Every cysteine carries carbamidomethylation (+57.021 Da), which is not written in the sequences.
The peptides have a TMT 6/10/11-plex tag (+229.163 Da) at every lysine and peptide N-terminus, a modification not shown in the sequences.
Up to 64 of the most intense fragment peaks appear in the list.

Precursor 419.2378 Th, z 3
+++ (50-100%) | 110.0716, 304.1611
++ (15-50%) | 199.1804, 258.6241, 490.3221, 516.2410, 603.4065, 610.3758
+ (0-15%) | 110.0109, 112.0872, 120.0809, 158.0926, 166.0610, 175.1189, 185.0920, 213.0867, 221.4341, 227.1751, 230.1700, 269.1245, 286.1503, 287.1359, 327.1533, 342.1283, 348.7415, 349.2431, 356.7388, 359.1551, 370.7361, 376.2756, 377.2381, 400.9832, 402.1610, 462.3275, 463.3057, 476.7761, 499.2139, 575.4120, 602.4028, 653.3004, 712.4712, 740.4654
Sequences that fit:
- FLLHPDER, probability 99%
Calculated mass: 1254.6924 Da
Bond coverage: 6 of 7
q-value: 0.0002
Annotated peaks: 110.0716: imm. H; 304.1611: y2; 603.4065: b3; 490.3221: b2; 516.2410: y4; 199.1804: internal-LL-CO; 258.6241: y4^2; 377.2381: b1; 175.1189: y1; 120.0809: imm. F; 575.4120: a3; 230.1700: whole tag; 227.1751: internal-LL; 462.3275: a2; 213.0867: internal-PD; 327.1533: y5^2; 499.2139: y4-NH3; 349.2431: a1; 653.3004: y5; 370.7361: b4^2; 286.1503: y2-H2O; 476.7761: b6^2; 740.4654: b4; 287.1359: y2-NH3; 712.4712: a4; 342.1283: internal-PDE; 158.0926: y1-NH3; 112.0872: imm. R-NH3; 185.0920: internal-PD-CO; 402.1610: y3-NH3

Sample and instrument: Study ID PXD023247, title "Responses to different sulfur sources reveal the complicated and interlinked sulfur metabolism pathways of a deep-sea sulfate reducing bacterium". Derived from Oceanidesulfovibrio marinus. Recorded for this sample: run type: fraction series; strain: CS1; material: cells. The protease here was trypsin. Mass spectrometer: Q Exactive Plus. Fragmentation method: HCD.